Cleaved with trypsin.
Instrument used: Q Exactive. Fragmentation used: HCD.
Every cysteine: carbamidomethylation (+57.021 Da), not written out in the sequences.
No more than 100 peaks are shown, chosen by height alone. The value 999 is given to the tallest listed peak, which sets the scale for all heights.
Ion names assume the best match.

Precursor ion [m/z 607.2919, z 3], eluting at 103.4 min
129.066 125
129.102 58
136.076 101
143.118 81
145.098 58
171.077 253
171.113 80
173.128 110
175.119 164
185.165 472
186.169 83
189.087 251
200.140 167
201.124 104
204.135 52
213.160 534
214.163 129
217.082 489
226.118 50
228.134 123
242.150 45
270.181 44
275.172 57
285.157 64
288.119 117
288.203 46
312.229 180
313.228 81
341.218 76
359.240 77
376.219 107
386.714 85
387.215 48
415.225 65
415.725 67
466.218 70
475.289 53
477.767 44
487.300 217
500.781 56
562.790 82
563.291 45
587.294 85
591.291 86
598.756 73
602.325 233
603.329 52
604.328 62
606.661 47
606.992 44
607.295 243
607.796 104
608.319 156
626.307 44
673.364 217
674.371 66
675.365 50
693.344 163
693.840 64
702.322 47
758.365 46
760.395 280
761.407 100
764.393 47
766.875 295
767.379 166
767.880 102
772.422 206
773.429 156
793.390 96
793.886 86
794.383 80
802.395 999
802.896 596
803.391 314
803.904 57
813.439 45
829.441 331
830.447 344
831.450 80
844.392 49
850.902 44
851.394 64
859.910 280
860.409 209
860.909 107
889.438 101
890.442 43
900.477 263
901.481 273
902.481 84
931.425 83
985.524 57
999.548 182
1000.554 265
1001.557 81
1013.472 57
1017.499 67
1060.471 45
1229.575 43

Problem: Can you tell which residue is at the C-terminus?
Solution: R = arginine.

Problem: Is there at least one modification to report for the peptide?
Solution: None to report.

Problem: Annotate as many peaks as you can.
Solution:
175.12 → y1
189.09 → a2
217.08 → b2
288.12 → b3
288.20 → y2
359.24 → y3
466.22 → b8^2
487.30 → y4
563.29 → a5
591.29 → b5
602.33 → y5
603.33 → y5 iso1
607.30 → parent^3
673.36 → y6
674.37 → y6 iso1
693.34 → y12^2
693.84 → y12^2 iso1
758.37 → y13-NH3^2
760.40 → y7
766.88 → y13^2
767.38 → y13^2 iso1
767.88 → y13^2 iso2
793.39 → y14-H2O^2
793.89 → y14-H2O^2 iso1
794.38 → y14-H2O^2 iso2
802.40 → y14^2
802.90 → y14^2 iso1
803.39 → y14^2 iso2
850.90 → y15-H2O^2
851.39 → y15-NH3^2
859.91 → y15^2
860.41 → y15^2 iso1
860.91 → y15^2 iso2
889.44 → y8
890.44 → y8 iso1
931.43 → b8
1017.50 → y9
1060.47 → b9
1229.58 → y11

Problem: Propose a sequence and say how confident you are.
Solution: TDAFRPDQESADQALR
Certainty: 99%
Other contenders: -

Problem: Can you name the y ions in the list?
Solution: y1, y2, y3, y4, y5, y6, y7, y8, y9, y11, y12, y13, y14 and y15.

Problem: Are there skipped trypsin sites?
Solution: No, none.

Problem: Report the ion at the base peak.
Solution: The identity of the m/z 802.395 peak is y14^2: the last 14 residues (AFRPDQESADQALR), charge 2+.